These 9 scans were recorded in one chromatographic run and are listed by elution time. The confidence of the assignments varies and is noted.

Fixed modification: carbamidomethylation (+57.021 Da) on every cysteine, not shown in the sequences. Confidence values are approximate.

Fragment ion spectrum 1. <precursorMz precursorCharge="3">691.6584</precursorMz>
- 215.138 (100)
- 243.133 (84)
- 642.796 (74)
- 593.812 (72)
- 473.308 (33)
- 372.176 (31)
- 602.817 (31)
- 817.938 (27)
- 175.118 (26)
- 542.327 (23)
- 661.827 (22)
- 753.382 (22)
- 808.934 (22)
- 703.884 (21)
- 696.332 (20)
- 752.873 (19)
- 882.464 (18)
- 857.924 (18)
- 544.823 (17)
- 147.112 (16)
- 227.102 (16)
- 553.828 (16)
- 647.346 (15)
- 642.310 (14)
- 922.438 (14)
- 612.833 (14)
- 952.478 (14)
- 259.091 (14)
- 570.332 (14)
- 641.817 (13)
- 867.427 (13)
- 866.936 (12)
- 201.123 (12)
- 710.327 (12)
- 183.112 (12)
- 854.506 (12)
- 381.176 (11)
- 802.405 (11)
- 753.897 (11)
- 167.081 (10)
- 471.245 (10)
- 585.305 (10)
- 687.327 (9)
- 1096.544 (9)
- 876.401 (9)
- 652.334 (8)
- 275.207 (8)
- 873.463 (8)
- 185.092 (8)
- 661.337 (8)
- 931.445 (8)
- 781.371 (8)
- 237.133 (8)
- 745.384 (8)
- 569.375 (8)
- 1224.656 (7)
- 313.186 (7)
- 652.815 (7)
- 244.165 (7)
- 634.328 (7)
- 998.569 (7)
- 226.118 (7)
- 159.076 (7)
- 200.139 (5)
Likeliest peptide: IEEVLS(ph)PEGSPSKS(ph)PTKK (prob. 0.95)
Modified residues: phosphorylation on S6 and phosphorylation on S14
Error: +2.6 ppm
Observed mass: 2071.953 Da
Annotated peaks: 147.11: y1 | 167.08: int(SP-H2O) | 185.09: int(SP) | 215.14: a2 | 227.10: int(PE) | 243.13: b2 | 259.09: int(EE) | 275.21: y2 | 313.19: int(PSK) | 372.18: b3 | 471.25: b4 | 473.31: y4 | 542.33: y5-H3PO4 | 612.83: y12-H3PO4^2 | 652.82: y12-H2O^2 | 661.83: y12^2 | 696.33: y13-H3PO4^2 | 752.87: y14-H3PO4^2 | 802.41: y15-H3PO4^2 | 854.51: y8-H3PO4 | 866.94: y16-H3PO4^2 | 931.45: y17-H3PO4^2 | 952.48: y8 | 998.57: y10-H3PO4 | 1096.54: y10 | 1224.66: y12-H3PO4

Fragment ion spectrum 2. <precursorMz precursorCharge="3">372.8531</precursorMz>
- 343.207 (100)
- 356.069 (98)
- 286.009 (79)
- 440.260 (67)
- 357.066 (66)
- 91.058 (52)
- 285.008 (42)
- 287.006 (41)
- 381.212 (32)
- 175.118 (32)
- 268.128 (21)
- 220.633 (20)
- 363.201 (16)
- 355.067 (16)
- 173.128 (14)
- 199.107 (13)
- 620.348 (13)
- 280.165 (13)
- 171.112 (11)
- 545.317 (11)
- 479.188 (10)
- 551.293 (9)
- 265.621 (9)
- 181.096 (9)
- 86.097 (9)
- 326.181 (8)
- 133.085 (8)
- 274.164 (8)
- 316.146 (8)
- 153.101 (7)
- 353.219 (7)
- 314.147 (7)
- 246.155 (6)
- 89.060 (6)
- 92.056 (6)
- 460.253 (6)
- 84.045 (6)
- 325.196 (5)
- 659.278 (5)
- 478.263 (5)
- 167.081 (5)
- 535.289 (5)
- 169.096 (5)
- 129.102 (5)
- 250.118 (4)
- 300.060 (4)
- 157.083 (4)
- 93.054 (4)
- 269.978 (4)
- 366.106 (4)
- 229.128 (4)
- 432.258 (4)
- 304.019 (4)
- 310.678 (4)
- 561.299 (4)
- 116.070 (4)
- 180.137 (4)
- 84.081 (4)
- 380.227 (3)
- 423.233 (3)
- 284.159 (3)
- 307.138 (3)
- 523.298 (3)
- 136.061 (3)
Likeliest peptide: TPS(ph)LPTPPAR (prob. 0.50) or T(ph)PSLPTPPAR (prob. 0.45)
The site of the modification is ambiguous.
Observed mass: 1115.537 Da
Annotated peaks for the first candidate: 86.10: L/I immonium | 171.11: a2 | 175.12: y1 | 181.10: b2-H2O | 199.11: b2 | 220.63: y4^2 | 229.13: y2-NH3 | 246.16: y2 | 268.13: b3-H3PO4 | 310.68: y6-H2O^2 | 325.20: y3-H2O | 326.18: y3-NH3 | 343.21: y3 | 366.11: b3 | 381.21: b4-H3PO4 | 423.23: y4-NH3 | 440.26: y4 | 478.26: b5-H3PO4 | 479.19: b4 | 523.30: y5-H2O | 620.35: y6-H2O | 659.28: b6-H2O

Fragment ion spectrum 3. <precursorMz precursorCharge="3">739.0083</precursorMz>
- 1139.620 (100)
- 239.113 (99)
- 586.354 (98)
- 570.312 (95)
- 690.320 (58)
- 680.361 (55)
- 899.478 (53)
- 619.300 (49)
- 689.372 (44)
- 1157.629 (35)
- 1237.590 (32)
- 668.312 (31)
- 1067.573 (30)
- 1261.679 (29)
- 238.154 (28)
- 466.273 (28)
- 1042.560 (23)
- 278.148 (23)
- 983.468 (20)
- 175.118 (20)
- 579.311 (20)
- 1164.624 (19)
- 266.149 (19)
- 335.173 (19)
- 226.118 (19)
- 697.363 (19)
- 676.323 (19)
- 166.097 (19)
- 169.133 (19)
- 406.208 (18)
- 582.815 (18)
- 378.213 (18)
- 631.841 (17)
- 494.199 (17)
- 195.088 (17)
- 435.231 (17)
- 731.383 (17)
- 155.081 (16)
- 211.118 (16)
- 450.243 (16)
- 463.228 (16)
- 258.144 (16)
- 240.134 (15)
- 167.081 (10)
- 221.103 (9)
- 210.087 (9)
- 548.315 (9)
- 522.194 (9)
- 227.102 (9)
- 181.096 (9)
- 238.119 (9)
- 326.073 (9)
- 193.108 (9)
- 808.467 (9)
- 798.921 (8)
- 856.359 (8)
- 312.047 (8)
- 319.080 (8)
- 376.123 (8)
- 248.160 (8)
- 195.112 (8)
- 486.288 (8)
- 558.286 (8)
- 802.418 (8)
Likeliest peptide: GTS(ph)PVGPPT(ph)PPPAPTDPQLTK (prob. 0.75) or GT(ph)SPVGPPT(ph)PPPAPTDPQLTK (prob. 0.10)
The site of the modification is ambiguous.
Observed mass: 2214.003 Da
Annotated peaks for the first candidate: 248.16: y2 | 326.07: b3 | 450.24: y8^2 | 494.20: a5 | 522.19: b5 | 582.82: y11^2 | 586.35: y5 | 802.42: y7 | 856.36: b9-H3PO4 | 899.48: y8 | 1067.57: y10 | 1164.62: y11 | 1261.68: y12

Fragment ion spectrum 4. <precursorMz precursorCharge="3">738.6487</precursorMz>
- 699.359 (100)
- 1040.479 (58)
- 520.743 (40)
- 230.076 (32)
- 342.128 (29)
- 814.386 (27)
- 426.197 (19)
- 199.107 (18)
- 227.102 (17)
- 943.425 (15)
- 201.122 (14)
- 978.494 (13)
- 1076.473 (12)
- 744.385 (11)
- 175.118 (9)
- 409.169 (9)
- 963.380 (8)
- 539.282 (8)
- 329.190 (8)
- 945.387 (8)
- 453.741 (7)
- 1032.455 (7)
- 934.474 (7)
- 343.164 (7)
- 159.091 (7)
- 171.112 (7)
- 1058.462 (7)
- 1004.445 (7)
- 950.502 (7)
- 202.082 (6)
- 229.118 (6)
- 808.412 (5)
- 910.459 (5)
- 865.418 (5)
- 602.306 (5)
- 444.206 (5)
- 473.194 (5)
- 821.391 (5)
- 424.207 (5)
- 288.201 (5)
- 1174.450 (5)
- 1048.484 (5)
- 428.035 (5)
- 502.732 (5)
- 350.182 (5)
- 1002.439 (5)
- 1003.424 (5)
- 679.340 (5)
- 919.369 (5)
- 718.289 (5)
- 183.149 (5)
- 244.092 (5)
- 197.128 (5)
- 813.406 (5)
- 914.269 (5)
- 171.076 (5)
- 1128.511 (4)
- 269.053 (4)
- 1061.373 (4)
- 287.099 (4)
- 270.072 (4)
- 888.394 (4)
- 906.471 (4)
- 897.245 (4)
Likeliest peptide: TS(ph)PSRDS(ph)LGLPEDPCLGPR (prob. 0.55) or TS(ph)PS(ph)RDSLGLPEDPCLGPR (prob. 0.30) or T(ph)SPSRDS(ph)LGLPEDPCLGPR (prob. 0.05)
The site of the modification is ambiguous.
Observed mass: 2212.924 Da
Annotated peaks for the first candidate: 171.08: b2-H3PO4 | 171.11: int(LG) | 175.12: y1 | 199.11: int(PE-CO) | 227.10: int(PE) | 269.05: b2 | 329.19: y3 | 342.13: int(PED) | 350.18: y6^2 | 520.74: y9^2 | 602.31: y5 | 699.36: y6 | 814.39: y7 | 943.43: y8 | 1040.48: y9 | 1061.37: b9 | 1076.47: b10-H3PO4 | 1174.45: b10

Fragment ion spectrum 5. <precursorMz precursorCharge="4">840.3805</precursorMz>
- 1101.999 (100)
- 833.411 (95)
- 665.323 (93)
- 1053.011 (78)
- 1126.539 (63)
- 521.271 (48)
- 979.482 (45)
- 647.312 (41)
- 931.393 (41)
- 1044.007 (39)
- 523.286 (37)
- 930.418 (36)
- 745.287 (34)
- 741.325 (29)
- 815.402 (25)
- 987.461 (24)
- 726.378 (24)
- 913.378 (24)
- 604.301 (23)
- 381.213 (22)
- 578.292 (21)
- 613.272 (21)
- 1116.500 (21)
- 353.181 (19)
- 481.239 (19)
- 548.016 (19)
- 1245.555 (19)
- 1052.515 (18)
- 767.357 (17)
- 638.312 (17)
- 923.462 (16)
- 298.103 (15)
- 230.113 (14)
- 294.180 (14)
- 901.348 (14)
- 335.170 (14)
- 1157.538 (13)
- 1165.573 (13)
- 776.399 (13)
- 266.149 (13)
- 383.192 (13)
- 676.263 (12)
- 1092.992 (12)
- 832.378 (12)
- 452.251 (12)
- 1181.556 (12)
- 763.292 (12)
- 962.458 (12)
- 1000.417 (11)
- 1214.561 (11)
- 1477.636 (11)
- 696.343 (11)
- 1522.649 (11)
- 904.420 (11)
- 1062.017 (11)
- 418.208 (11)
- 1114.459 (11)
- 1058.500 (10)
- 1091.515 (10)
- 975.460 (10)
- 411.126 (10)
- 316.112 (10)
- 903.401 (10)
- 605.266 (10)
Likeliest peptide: TQT(ph)PPASPAPQPTEERLPSS(ph)PVYEDAASFK (prob. 0.75) or TQT(ph)PPASPAPQPTEERLPS(ph)SPVYEDAASFK (prob. 0.15)
The site of the modification is ambiguous.
Observed mass: 3357.493 Da
Annotated peaks for the first candidate: 230.11: b2 | 266.15: int(PPA) | 294.18: y2 | 298.10: int(EDA-H2O) | 316.11: int(EDA) | 353.18: int(PPAS) | 381.21: y3 | 411.13: b3 | 452.25: y4 | 521.27: int(PPASPA) | 523.29: y5 | 578.29: b6-H3PO4 | 638.31: y6 | 665.32: b7-H3PO4 | 676.26: b6 | 726.38: int(PTEERL) | 745.29: b7-H2O | 767.36: y7 | 833.41: b9-H3PO4 | 903.40: a9 | 913.38: b9-H2O | 930.42: y8 | 931.39: b9 | 1053.01: y19-H3PO4^2 | 1092.99: y19-H2O^2 | 1102.00: y19^2 | 1126.54: y10 | 1165.57: y21-H3PO4^2 | 1214.56: y21^2

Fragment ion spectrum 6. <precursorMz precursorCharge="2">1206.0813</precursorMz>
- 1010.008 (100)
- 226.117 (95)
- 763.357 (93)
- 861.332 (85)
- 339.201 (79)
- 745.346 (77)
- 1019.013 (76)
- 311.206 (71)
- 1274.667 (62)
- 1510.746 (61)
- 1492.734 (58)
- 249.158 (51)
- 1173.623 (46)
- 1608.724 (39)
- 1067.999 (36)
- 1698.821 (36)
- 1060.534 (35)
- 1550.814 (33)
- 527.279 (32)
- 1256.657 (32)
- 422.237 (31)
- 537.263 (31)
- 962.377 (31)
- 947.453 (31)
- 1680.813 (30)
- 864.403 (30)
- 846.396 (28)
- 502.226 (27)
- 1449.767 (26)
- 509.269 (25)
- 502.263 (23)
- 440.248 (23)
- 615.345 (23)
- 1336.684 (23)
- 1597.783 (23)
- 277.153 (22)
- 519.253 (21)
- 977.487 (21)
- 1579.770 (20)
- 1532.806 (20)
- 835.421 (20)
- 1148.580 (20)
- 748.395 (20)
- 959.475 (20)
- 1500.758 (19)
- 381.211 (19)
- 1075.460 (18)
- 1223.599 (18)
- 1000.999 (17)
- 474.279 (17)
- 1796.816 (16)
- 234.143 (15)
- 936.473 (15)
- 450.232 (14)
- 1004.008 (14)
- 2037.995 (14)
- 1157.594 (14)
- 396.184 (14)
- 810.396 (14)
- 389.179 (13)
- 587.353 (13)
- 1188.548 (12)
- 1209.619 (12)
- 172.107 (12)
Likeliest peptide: YLPGAITSPGEHILTPESS(ph)FSK (prob. 0.85) or YLPGAITSPGEHILTPES(ph)SFSK (prob. 0.10)
The site of the modification is ambiguous.
Modified residues: phosphorylation on S19
Error: +0.9 ppm
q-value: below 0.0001
Observed mass: 2410.148 Da
Annotated peaks for the first candidate: 226.12: int(PGA) | 234.14: y2 | 249.16: a2 | 277.15: b2 | 339.20: int(LPGA) | 381.21: y3 | 440.25: int(PGAIT) | 450.23: y4-H3PO4 | 502.26: b5 | 527.28: int(PGAITS) | 537.26: y5-H3PO4 | 587.35: a6 | 615.35: b6 | 763.36: y7-H3PO4 | 861.33: y7 | 864.40: y8-H3PO4 | 962.38: y8 | 977.49: y9-H3PO4 | 1019.01: y20-H3PO4^2 | 1068.00: y20^2 | 1075.46: y9 | 1188.55: y10 | 1223.60: b12 | 1336.68: b13 | 1449.77: b14 | 1510.75: y14-H3PO4 | 1532.81: b15-H2O | 1550.81: b15 | 1597.78: y15-H3PO4 | 1608.72: y14 | 1698.82: y16-H3PO4

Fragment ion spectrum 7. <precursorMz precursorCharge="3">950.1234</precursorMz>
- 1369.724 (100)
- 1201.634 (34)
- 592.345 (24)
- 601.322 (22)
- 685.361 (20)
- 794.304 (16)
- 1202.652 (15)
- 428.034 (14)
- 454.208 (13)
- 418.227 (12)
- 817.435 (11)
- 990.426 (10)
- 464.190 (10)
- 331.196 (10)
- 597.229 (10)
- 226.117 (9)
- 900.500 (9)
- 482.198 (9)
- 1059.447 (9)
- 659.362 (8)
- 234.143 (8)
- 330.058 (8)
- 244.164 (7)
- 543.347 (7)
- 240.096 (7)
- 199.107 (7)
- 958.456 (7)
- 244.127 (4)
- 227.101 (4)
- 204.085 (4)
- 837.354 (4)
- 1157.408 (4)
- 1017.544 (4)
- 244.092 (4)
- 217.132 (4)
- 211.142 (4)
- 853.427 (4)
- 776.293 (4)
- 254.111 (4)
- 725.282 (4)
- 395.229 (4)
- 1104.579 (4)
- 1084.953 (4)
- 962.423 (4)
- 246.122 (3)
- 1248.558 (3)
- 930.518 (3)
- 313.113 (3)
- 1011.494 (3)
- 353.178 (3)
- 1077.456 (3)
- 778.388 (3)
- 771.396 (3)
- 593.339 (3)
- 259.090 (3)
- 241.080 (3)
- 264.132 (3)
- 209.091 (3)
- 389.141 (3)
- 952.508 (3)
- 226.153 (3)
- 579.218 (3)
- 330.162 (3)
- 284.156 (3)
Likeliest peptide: QPSWDQS(ph)PVSSTVPAPSSLSAAAVSPSK (prob. 0.75) or QPSWDQSPVSS(ph)TVPAPSSLSAAAVSPSK (prob. 0.05) or QPSWDQSPVS(ph)STVPAPSSLSAAAVSPSK (prob. 0.05)
The site of the modification is ambiguous.
Observed mass: 2847.348 Da
Annotated peaks for the first candidate: 209.09: b2-NH3 | 226.12: b2 | 234.14: y2 | 244.09: int(DQ) | 284.16: int(PVS) | 331.20: y3 | 353.18: int(PAPS) | 389.14: int(SWD) | 418.23: y4 | 482.20: b4-NH3 | 597.23: b5-NH3 | 601.32: y13^2 | 659.36: y7 | 685.36: y15^2 | 725.28: b6-NH3 | 817.44: y9 | 930.52: y10 | 1017.54: y11 | 1104.58: y12 | 1201.63: y13 | 1369.72: y15

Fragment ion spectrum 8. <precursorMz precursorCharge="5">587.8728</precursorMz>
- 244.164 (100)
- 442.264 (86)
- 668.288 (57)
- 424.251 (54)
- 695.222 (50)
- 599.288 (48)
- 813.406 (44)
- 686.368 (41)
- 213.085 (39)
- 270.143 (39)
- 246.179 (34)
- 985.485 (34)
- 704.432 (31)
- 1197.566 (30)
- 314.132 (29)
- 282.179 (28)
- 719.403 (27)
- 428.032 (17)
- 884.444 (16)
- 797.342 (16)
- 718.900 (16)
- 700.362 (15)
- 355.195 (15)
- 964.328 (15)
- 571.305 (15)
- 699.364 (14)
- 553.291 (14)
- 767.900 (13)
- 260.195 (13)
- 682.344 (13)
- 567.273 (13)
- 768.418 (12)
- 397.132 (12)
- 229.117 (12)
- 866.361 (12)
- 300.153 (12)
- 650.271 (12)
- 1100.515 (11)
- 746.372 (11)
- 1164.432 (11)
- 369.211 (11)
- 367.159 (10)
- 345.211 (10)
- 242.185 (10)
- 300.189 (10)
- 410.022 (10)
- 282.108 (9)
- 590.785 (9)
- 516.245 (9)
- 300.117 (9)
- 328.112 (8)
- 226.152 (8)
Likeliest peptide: SLS(ph)PDDAESLSVLSVASPDTANQEPTPK (prob. 0.90) or S(ph)LSPDDAESLSVLSVASPDTANQEPTPK (prob. 0.10)
The site of the modification is ambiguous.
Modified residues: phosphorylation on S3
Error: -3.6 ppm
Observed mass: 2934.328 Da
Annotated peaks for the first candidate: 213.09: int(PD) | 226.15: y2-H2O | 244.16: y2 | 270.14: b3-H3PO4 | 282.11: int(SPD-H2O) | 282.18: int(LSV-H2O) | 300.12: int(SPD) | 300.19: int(LSV) | 314.13: int(PDT) | 328.11: int(PDD) | 345.21: y3 | 355.20: int(VASP) | 424.25: y4-H2O | 442.26: y4 | 553.29: y5-H2O | 571.31: y5 | 599.29: y11^2 | 668.29: b7-H3PO4 | 695.22: b6 | 699.36: y6 | 813.41: y7 | 884.44: y8 | 964.33: b9-H2O | 985.49: y9 | 1100.52: y10 | 1164.43: b11-H2O | 1197.57: y11

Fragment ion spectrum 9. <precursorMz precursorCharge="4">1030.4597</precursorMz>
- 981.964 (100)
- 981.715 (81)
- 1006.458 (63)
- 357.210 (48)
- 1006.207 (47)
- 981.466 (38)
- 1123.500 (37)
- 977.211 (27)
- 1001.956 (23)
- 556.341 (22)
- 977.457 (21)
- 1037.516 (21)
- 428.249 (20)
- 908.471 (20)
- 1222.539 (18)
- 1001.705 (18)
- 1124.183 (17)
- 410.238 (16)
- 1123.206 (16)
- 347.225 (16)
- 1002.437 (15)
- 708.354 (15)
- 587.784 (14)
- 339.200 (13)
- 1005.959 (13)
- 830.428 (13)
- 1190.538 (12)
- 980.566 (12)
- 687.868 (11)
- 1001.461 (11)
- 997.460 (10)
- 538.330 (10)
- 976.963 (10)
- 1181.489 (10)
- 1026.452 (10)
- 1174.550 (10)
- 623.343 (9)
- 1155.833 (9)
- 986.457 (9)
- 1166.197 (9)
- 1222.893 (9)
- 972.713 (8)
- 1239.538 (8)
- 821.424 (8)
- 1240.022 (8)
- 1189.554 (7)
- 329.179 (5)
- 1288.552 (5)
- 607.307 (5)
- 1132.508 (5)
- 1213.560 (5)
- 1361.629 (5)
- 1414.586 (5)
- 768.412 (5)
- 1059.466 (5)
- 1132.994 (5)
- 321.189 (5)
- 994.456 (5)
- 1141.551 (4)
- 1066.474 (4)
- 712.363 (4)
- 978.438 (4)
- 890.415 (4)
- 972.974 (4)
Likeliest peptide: EKVAKPDLVHQEAVDKEES(ph)YES(ph)SGEHESLTMESLK (prob. 0.25) or EKVAKPDLVHQEAVDKEESYES(ph)S(ph)GEHESLTMESLK (prob. 0.20) or EKVAKPDLVHQEAVDKEES(ph)YESS(ph)GEHESLTMESLK (prob. 0.15) or EKVAKPDLVHQEAVDKEESY(ph)ES(ph)SGEHESLTMESLK (prob. 0.10)
The site of the modification is ambiguous.
Observed mass: 4117.810 Da
Annotated peaks for the first candidate: 339.20: b3-H2O | 347.23: y3 | 357.21: b3 | 410.24: b4-H2O | 428.25: b4 | 538.33: b5-H2O | 556.34: b5 | 587.78: y10^2 | 607.31: y5 | 623.34: b11^2 | 687.87: b12^2 | 708.35: y6 | 768.41: b7 | 821.42: b15-H2O^2 | 830.43: b15^2 | 908.47: y8 | 980.57: b9 | 1005.96: prec-H3PO4^4 | 1006.21: prec-H3PO4^4+i | 1006.46: prec-H3PO4^4+2i | 1037.52: y9 | 1174.55: y10 | 1181.49: y20-H3PO4^2 | 1288.55: y22-H3PO4^2

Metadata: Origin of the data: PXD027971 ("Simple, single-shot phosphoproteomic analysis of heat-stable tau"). Organisms in this study: Macaca mulatta and Rattus norvegicus. Experimental condition: material: dorsolateral prefrontal cortex; time: 25.3 years of age; age group: aged; extract: heat-stable fraction, TiO2 phosphopeptide enrichment. The digest was prepared with trypsin. The data come from Q Exactive.